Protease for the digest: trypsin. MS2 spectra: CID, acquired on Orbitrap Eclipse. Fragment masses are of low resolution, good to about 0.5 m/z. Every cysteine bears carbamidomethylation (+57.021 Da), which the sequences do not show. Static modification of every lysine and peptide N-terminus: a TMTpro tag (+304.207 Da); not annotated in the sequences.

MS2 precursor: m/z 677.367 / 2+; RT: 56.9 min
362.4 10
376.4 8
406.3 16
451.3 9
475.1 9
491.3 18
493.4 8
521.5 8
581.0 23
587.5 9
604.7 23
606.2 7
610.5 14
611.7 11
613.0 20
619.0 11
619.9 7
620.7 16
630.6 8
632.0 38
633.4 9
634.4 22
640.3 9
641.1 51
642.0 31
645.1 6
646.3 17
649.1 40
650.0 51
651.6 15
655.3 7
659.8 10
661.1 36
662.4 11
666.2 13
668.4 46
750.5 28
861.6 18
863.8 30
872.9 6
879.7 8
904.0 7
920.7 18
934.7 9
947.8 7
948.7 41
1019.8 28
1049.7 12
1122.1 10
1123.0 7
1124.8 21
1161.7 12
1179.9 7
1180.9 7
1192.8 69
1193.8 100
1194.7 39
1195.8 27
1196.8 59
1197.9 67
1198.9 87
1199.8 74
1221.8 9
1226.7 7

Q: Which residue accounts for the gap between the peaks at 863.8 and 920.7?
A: The gap equals 56.9 and corresponds to glycine (G), which has a residue mass of 57.0.

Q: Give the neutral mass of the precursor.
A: Take the m/z, subtract 1.00728, multiply what remains by 2, and you get 1352.719 Da.

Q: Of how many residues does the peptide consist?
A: 9 residues.

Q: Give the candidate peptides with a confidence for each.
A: TSWALGVCR, probability 99%

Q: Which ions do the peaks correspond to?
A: 406.3 is b1 | 475.1 is y8^2 | 491.3 is y4 | 493.4 is b2 | 587.5 is y5-NH3 | 604.7 is y5 | 651.6 is a3 | 668.4 is parent-H2O^2 | 750.5 is b4 | 861.6 is y7 | 863.8 is b5 | 920.7 is b6 | 948.7 is y8 | 1019.8 is b7 | 1161.7 is b8-H2O | 1179.9 is b8 | 1180.9 is b8 13C

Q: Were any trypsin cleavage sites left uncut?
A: The peptide contains none.

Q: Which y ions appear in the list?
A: y4, y5, y7 and y8.

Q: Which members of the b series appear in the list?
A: b1, b2, b4, b5, b6, b7 and b8.